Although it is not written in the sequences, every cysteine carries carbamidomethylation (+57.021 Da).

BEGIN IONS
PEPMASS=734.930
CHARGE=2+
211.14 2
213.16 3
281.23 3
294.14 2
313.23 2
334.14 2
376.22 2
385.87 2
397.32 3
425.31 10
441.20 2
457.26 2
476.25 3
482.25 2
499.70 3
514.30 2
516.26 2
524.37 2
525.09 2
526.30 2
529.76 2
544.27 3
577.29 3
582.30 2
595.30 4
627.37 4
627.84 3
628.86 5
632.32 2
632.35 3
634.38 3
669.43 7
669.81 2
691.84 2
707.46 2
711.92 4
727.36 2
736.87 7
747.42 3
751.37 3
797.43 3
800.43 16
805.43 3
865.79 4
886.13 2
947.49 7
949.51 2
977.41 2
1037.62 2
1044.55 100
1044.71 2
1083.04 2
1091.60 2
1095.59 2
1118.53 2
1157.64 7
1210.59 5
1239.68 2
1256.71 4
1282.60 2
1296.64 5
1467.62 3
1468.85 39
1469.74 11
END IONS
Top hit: LVVLPFPGK[hydroxyisobutyryl]EQR (fair, 80%)
Precursor neutral mass: 1467.845 Da
Annotation: int LP 211.14 | b2 213.16 | a4 397.32 | b4 425.31 | y10^2+ 628.86 | b6 669.43 | y6 800.43 | y7 947.49 | b9 1037.62 | y8 1044.55 | y9 1157.64 | y10-NH3 1239.68 | y10 1256.71 | prec 1468.85

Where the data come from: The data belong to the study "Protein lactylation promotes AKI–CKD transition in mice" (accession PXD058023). The sample was prepared from Mus musculus. Experimental condition: material: kidney. Proteolysis was carried out with trypsin. The instrument was timsTOF Pro. Processing: isotope clusters collapsed and converted to charge 1; other peaks left as measured.